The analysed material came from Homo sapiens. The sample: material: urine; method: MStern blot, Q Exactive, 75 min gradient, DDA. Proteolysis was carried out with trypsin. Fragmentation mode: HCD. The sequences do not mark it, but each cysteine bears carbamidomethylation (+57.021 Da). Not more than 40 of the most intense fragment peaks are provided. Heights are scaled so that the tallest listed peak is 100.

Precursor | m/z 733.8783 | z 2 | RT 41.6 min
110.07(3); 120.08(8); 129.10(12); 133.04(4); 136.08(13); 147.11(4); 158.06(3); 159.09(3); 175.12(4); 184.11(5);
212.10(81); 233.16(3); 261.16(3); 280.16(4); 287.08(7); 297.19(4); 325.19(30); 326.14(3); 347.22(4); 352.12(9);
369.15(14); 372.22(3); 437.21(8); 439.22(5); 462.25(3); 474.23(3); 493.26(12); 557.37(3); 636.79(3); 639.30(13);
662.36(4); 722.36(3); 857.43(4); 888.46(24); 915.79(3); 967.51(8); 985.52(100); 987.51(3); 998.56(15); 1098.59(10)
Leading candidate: [Carbamyl]-NPNLPPETVDSLK, probability 0.99
Mods: carbamylation on the N-terminus; Calculated monoisotopic mass: 1465.7413 Da; Mass error: +0.5 ppm; Protein: Apolipoprotein D (APOD, P05090); Species: Homo sapiens; Observed mass: 1465.742 Da
Fragment ions:
147.11	y1
347.22	y3
462.25	y4
888.46	y8
985.52	y9
493.26	y9++
1098.59	y10
158.06	b1
369.15	b3
129.10	y1-H2O
967.51	y9-H2O
352.12	b3-NH3
184.11	int(PN-CO)
212.10	int(PN)
325.19	int(PNL)
639.30	int(PPETVD)